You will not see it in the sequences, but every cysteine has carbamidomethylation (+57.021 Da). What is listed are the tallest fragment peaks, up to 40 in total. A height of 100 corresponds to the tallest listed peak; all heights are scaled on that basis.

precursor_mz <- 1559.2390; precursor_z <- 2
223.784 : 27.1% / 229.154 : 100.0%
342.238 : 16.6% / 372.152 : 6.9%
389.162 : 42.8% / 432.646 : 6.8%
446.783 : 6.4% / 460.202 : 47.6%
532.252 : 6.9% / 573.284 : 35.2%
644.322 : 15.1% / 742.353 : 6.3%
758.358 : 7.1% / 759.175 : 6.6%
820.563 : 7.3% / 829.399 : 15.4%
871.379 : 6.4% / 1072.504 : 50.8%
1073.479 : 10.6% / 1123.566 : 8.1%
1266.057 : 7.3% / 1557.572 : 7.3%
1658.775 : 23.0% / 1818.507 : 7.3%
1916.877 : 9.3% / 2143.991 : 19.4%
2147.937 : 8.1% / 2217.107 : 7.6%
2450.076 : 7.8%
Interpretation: AMWALANAQDPEKTMQENLAGEMSSAIPI - probable
Modifications: none
Theoretical neutral mass: 3116.4617 Da
Precursor mass error: +0.6 ppm
Bond coverage: 11 of 28
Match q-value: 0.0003
Protein match: Glutamyl-tRNA(Gln) amidotransferase subunit D (gatD, A0A060HJ55)
Position in protein: 414-442
Peak annotations: y2 at 229.154 | y3 at 342.238 | b3 at 389.162 | b4 at 460.202 | b5 at 573.284 | b6 at 644.322 | b7 at 758.358 | b8 at 829.399 | b10 at 1072.504 | b15 at 1658.775 | b23++ at 1266.057 | y20-NH3 at 2143.991 | int(QEN) at 372.152

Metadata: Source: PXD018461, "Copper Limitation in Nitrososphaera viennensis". Organism of origin: Nitrososphaera viennensis EN76. Sample conditions: strain: EN76; material: cells; treatment: copper limitation (TETA chelator); time: 13 days; extract: TRIzol protein extract. Proteins were cut into peptides with trypsin. The instrument used was Q Exactive Plus. Peaks come from MaxQuant's processed lists, in which most multiply charged fragments are given as 1+.